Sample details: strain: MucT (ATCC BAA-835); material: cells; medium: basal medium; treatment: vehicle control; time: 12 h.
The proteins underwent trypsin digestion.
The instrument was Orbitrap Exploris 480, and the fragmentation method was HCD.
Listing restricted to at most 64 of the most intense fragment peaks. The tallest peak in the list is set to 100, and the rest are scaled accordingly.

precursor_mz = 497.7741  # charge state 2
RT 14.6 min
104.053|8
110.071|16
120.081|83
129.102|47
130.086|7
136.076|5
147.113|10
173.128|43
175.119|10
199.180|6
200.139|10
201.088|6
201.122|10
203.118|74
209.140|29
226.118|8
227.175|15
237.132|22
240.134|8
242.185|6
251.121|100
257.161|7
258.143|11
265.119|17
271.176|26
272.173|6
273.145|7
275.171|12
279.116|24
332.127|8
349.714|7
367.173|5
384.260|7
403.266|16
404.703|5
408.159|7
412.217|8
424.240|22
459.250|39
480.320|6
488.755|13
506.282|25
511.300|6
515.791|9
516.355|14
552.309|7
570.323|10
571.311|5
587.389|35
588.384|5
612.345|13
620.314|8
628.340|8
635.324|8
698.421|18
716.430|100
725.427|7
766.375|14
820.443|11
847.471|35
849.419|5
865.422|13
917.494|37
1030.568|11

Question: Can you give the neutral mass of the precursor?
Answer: 993.534 Da, obtained as 2 × (m/z − 1.00728).

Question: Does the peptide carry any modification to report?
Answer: No, nothing to report.

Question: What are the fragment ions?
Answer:
ion	m/z
y1	147.11
y2	275.17
y3	403.27
y4	516.36
y5	587.39
y6	716.43
y7	847.47
y7²⁺	424.24
b2	279.12
b3	408.16
y1-H2O	129.10
y1-NH3	130.09
y2-H2O	257.16
y2-NH3	258.14
y6-H2O	698.42
y6-H2O²⁺	349.71
a2	251.12
EA internal	201.09
LK internal	242.19
MEA internal	332.13
imm(M)	104.05
imm(F)	120.08

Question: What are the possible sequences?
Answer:
- FMEALKQK 99%
Apparently also in the isolation window: HVPQTGFITHQVK (3+), giving y4 511.30, y5 612.35, b6 620.31, y6 725.43, y9 1030.57